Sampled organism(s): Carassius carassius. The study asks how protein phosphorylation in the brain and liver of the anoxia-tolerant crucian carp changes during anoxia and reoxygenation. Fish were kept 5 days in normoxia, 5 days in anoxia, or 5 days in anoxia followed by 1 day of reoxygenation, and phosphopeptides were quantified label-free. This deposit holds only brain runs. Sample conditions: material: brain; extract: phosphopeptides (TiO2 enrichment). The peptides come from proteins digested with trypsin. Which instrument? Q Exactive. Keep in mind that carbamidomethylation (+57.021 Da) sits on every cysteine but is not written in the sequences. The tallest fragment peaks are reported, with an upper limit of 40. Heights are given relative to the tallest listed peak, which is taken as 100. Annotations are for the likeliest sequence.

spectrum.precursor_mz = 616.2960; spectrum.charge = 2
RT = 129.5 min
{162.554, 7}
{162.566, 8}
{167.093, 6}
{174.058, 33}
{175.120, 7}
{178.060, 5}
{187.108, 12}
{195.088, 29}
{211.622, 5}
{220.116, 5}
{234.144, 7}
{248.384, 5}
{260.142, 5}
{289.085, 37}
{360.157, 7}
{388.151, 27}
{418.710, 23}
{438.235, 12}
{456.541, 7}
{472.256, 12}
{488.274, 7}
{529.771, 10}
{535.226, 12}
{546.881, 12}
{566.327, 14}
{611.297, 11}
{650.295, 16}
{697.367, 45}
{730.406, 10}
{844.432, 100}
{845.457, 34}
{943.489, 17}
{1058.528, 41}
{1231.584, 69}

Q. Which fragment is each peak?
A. 234.14 y2 +SK, 438.24 y4 +GF, 566.33 y5 +K, 697.37 y6 +M, 844.43 y7 +F, 943.49 y8 +V, 472.26 y8++, 1058.53 y9 +D, 529.77 y9++, 174.06 b1 +[Acetyl]-M, 289.09 b2 +D, 388.15 b3 +V, 535.23 b4 +F, 360.16 a3, 1231.58 p, 260.14 internal MK

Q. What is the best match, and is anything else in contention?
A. [Acetyl]-MDVFMKGFSK
Estimated confidence: 99%

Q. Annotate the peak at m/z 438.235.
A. m/z 438.235 is y4: the last 4 residues (GFSK), charge 1+.

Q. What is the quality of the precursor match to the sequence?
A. Using the theoretical m/z of 616.2961, one obtains an error of -0.2 ppm.